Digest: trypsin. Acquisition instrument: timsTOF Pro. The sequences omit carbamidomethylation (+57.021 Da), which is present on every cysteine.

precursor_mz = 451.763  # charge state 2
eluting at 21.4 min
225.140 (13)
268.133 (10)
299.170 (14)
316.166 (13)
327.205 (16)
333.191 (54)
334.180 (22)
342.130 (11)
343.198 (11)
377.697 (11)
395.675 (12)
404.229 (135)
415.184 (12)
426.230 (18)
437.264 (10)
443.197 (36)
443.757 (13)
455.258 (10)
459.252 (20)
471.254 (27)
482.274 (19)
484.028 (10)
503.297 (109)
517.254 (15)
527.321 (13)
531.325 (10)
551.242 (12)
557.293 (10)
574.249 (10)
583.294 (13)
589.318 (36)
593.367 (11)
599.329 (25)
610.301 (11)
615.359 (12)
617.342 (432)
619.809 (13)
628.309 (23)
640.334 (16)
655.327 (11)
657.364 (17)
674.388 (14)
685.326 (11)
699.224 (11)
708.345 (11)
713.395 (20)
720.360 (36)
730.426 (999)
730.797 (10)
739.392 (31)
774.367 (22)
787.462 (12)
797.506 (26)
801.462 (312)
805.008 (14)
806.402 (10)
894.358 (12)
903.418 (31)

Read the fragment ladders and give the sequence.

The precursor appears at m/z 451.763 with charge 2+; its neutral mass is 901.511 Da.

y series (read from the C-terminus; start 19.018, water plus a proton):
y2 333.191: +314.173 = a gap that fits K + W (order open)
y3 404.229: +71.038 = A
y4 503.297: +99.068 = V
y5 617.342: +114.045 = N
y6 730.426: +113.084 = L/I
y7 801.462: +71.036 = A
From: last y ion; to: whole peptide (MH+); difference: 101.06 = T

These steps get as far as TALNVA[gap 314.173], leaving the gaps open. Each L may be isoleucine.

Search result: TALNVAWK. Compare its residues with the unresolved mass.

- WK: calculated 314.174, observed 314.173
Total: 901.502 Da calculated, 901.511 Da from the precursor.

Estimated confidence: 99%
Assignments:
299.17  int(ALN)
316.17  y2-NH3
327.21  int(LNV)
333.19  y2
404.23  y3
503.30  y4
617.34  y5
713.40  y6-NH3
730.43  y6
801.46  y7